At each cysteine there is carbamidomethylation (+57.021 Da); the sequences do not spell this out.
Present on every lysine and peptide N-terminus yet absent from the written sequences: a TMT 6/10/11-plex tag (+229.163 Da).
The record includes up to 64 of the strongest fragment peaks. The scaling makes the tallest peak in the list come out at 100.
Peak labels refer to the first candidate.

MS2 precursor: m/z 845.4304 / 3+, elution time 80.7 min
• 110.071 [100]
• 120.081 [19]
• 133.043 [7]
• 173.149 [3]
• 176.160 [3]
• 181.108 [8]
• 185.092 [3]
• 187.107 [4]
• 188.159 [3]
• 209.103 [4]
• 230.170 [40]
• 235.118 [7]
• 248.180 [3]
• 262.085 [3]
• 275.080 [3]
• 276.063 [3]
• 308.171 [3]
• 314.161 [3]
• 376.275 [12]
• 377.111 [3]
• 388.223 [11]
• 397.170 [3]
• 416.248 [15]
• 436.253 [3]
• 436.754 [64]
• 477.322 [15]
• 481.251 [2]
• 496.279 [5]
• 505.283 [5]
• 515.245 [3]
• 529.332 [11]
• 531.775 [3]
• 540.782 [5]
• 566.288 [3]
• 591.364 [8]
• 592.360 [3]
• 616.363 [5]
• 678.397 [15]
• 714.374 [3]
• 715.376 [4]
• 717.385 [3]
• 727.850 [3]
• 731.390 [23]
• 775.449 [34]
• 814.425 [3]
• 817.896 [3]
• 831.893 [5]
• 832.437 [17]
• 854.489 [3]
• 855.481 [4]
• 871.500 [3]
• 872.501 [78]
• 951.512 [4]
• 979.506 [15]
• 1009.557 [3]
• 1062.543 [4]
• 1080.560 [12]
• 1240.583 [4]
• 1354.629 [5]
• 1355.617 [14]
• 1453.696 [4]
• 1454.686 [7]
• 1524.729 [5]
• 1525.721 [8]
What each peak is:
376.275	y1 +K
477.322	y2 +T
591.364	y3 +N
678.397	y4 +S
775.449	y5 +P
872.501	y6 +P
436.754	y6++
1009.557	y7 +H
505.283	y7++
416.248	b1 +W
529.332	b2 +L
616.363	b3 +S
731.390	b4 +D
832.437	b5 +T
979.506	b6 +F
1080.560	b7 +T
1240.583	b8 +C
1355.617	b9 +N[+0.9840]
1454.686	b10 +V
1525.721	b11 +A
831.893	b12++ +H
854.489	y6-H2O
855.481	y6-NH3
496.279	y7-H2O++
814.425	b5-H2O
1062.543	b7-H2O
951.512	a6
181.108	int. AH-CO
185.092	int. PS
209.103	int. AH
235.118	int. HP
262.085	int. TC
276.063	int. CN[+0.9840]
308.171	int. VAH
377.111	int. TCN[+0.9840]
110.071	Imm-H
120.081	Imm-F
133.043	Imm-C(cam)
230.170	intact tag
Best match: WLSDTFTCN[+0.9840]VAHPPSNTK
Conf.: 0.85
Next best: WLSDTFTCNVAHPPSNTK with an M+1 precursor (prob. 0.10)
Deamidation and a 13C precursor both add about 1 Da.
Mods: deamidation on N9 | Elemental formula: C107[13C]8H174N26[15N]2O34S | Precursor error: +0.7 ppm | Intensity explained: 87% | Neutral mass: 2533.269 Da | Order taken from the database: none

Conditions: This one is from Felis catus. The sample: material: serum. The proteins had been digested by trypsin. The mass spectrometer used for acquisition was Q Exactive.